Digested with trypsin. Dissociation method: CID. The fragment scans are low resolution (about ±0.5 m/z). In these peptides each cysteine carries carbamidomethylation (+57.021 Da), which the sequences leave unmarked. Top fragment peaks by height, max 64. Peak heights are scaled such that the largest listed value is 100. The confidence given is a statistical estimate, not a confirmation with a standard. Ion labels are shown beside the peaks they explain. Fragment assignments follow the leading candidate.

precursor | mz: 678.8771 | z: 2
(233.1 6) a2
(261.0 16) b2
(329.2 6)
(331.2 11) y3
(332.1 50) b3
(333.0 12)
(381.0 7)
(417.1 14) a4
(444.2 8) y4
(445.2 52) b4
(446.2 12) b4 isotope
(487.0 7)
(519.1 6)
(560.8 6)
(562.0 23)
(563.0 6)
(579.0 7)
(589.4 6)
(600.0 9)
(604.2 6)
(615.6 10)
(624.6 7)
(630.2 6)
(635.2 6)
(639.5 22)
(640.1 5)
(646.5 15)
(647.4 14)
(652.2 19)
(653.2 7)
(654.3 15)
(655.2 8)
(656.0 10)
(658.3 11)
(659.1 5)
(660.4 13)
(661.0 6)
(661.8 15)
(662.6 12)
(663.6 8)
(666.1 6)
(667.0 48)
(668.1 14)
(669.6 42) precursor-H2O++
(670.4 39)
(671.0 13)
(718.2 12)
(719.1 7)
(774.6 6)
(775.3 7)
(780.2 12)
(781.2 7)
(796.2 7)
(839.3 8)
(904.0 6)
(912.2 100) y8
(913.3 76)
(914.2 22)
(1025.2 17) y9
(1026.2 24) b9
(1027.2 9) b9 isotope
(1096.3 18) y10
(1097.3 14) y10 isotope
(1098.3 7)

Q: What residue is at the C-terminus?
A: Lysine, symbol K.

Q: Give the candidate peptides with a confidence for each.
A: M[Oxidation]IAIPLEELPSK
Assignment confidence: 98%

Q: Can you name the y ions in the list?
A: y3, y4, y8, y9 and y10.

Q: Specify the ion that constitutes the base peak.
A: m/z 912.2, ion y8, the last 8 residues (PLEELPSK), charge 1+.